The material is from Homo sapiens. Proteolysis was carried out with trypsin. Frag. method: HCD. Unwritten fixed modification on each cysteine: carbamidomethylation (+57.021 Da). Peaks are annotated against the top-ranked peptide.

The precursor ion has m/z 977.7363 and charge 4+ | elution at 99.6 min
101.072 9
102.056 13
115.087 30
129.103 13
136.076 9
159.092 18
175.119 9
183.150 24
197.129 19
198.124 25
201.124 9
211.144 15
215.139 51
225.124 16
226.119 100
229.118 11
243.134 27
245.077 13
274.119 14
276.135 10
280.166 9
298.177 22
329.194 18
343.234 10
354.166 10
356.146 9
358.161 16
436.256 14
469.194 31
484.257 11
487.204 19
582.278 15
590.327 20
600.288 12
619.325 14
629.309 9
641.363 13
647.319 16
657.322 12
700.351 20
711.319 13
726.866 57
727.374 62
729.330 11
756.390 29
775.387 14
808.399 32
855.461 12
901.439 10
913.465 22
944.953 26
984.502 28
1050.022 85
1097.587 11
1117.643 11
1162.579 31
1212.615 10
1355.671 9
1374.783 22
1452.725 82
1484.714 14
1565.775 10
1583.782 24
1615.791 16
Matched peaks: 175.119 (y1 +R), 590.327 (y5), 913.465 (y7 +WH), 984.502 (y8 +A), 1097.587 (y9 +L), 1452.725 (y12 +PEE), 726.866 (y12++), 1615.791 (y13 +Y), 808.399 (y13++), 901.439 (y14++ +W), 944.953 (y15++ +S), 1050.022 (y17++ +PL), 700.351 (y17+++), 1162.579 (y19++ +PQ), 775.387 (y19+++), 243.134 (b2 +EL), 487.204 (b4 +ED), 600.288 (b5 +L), 729.330 (b6 +E), 1355.671 (b12), 1484.714 (b13 +E), 1583.782 (b14 +V), 225.124 (b2-H2O), 354.166 (b3-H2O), 469.194 (b4-H2O), 582.278 (b5-H2O), 711.319 (b6-H2O), 1565.775 (b14-H2O), 102.056 (a1), 215.139 (a2), 183.150 (int. PL-CO), 197.129 (int. VP), 198.124 (int. PQ-CO), 201.124 (int. LS), 211.144 (int. PL), 226.119 (int. PQ), 229.118 (int. DL), 245.077 (int. ED), 274.119 (int. SW), 280.166 (int. PLS-H2O), 298.177 (int. PLS), 356.146 (int. PEE), 358.161 (int. LED), 436.256 (int. PQPL), 484.257 (int. PLSW), 647.319 (int. PLSWY), 101.072 (Imm-Q), 136.076 (Imm-Y), 159.092 (Imm-W), 727.374 (y12++ M+1)
Likeliest peptide: ELEDLEVDGQKVEVPQPLSWYPEELAWHTNLSR isolated at M+1 (90%)
Modified residues: none; Explained intensity: 85%; Backbone bonds with an ion: 17 of 32; Protein match: RNA cytosine C(5)-methyltransferase NSUN2 (NSUN2, Q08J23); Observed mass: 3906.916 Da (M+1 peak); Residues the ladder does not order: E1-L2, E3-D4, V7-V12, P15-Q16, P17-L18, P22-E24, W27-H28, T29-S32